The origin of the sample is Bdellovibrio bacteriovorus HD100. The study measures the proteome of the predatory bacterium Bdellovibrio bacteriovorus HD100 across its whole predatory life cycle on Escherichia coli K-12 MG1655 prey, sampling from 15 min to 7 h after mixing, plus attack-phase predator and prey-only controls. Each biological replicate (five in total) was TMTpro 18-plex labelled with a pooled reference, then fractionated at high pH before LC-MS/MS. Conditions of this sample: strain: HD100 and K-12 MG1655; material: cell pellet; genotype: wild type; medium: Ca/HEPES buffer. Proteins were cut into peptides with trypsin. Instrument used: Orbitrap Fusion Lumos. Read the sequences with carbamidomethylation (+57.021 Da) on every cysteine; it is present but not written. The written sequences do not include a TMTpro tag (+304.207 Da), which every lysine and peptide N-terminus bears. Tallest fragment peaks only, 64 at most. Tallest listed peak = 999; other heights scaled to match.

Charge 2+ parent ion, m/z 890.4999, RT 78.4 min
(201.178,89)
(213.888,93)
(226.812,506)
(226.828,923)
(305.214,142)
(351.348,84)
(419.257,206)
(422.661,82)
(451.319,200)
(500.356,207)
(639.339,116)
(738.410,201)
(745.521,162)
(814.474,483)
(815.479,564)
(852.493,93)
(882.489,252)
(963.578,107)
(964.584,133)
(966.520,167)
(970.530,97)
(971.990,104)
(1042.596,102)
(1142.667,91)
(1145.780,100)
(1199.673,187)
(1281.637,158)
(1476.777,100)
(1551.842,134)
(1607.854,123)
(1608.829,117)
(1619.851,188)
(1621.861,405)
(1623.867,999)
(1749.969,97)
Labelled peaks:
- 500.356: y(4)
- 814.474: y(7) +ANE
- 1042.596: y(9) +LD
- 419.257: b(1) +N
- 639.339: b(3) +YG
- 738.410: b(4) +V
- 966.520: b(6) +LD
- 305.214: tag ion
Putative IDs:
1) NYGVLDANELVLR [good, 90%]
Mods: only the fixed ones | Theoretical neutral mass: 1778.9851 Da | Precursor error: +0.1 ppm | From protein: Uncharacterized protein (Bd0243, Q6MR56) | Taxon: Bdellovibrio bacteriovorus | Order not shown by the fragments: Y2-G3, L5-D6, A7-E9, L10-R13